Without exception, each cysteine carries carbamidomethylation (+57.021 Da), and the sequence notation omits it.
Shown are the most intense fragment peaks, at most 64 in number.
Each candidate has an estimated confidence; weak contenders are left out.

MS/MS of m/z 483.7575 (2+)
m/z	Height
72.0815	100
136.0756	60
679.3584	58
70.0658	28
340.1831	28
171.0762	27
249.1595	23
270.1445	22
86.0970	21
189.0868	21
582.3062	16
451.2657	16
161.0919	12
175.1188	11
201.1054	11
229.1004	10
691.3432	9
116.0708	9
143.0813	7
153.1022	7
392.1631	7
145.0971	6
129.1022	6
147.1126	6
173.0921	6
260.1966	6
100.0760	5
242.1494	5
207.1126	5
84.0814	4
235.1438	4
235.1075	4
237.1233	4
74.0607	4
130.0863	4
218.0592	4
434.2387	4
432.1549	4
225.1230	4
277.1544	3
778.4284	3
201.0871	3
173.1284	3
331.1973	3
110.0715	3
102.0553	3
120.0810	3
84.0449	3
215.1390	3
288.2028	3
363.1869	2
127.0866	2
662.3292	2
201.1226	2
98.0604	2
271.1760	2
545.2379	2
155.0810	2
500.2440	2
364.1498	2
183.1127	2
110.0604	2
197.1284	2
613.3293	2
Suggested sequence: STVPMYIR - very strong, 99%
Chemical formula: C43H71N11O12S | Mass error: +0.0 ppm | Share of listed intensity explained: 78% | Bond coverage: 6 of 7 | Neutral mass: 965.500 Da | Stretches of unproven order: S1-T2
Peak identities: 72.08 is imm V, 136.08 is imm Y, 679.36 is y5, 70.07 is imm P, 340.18 is y5++, 171.08 is b2-H2O, 249.16 is YI-CO internal, 270.14 is b3-H2O, 86.10 is imm L/I, 189.09 is b2, 582.31 is y4, 451.27 is y3, 161.09 is a2, 175.12 is y1, 201.11 is PM-CO internal, 229.10 is PM internal, 392.16 is PMY internal, 74.06 is imm T, 434.24 is y3-NH3, 277.15 is YI internal, 778.43 is y6, 173.13 is TV-CO internal, 288.20 is y2, 662.33 is y5-NH3, 201.12 is TV internal, 271.18 is y2-NH3, 183.11 is TV-H2O internal, 197.13 is VP internal

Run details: The sample was prepared from Dicentrarchus labrax. Proteins were proteolysed with trypsin. Instrument used: Q Exactive.